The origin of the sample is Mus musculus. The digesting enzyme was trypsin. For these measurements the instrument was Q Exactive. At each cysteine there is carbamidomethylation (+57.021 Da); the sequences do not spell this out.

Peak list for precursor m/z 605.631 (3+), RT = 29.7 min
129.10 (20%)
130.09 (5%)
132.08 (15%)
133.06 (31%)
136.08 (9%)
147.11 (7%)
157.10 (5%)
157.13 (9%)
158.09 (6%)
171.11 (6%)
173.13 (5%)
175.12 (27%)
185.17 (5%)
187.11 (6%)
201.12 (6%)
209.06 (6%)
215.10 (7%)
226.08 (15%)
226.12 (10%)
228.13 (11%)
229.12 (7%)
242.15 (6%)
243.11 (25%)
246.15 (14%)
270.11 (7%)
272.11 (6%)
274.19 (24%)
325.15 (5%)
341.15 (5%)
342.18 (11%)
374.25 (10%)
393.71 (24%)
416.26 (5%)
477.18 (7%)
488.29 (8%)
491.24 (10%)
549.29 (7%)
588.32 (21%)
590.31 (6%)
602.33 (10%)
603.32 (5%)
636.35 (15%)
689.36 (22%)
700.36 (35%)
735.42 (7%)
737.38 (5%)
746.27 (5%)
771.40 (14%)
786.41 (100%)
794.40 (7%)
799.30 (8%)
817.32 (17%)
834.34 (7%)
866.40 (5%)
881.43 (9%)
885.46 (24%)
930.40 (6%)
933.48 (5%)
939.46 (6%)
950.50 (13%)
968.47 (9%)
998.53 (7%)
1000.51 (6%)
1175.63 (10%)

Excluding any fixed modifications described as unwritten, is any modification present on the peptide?
Yes, modified as follows: oxidation on M1.

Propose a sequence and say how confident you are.
M[+15.9949]GQGSPGDALVPSGEQLR
Confidence: 0.99

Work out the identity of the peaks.
m/z 158.09: y1-NH3+
m/z 175.12: y1+
m/z 243.11: internal-GQG
m/z 270.11: internal-PGD
m/z 341.15: internal-PGDA
m/z 393.71: y7++
m/z 416.26: y3+
m/z 477.18: b5+
m/z 602.33: y5+
m/z 689.36: y6+
m/z 746.27: b8+
m/z 786.41: y7+
m/z 799.30: b9-H2O+
m/z 817.32: b9+
m/z 866.40: b10-CH4SO+
m/z 930.40: b10+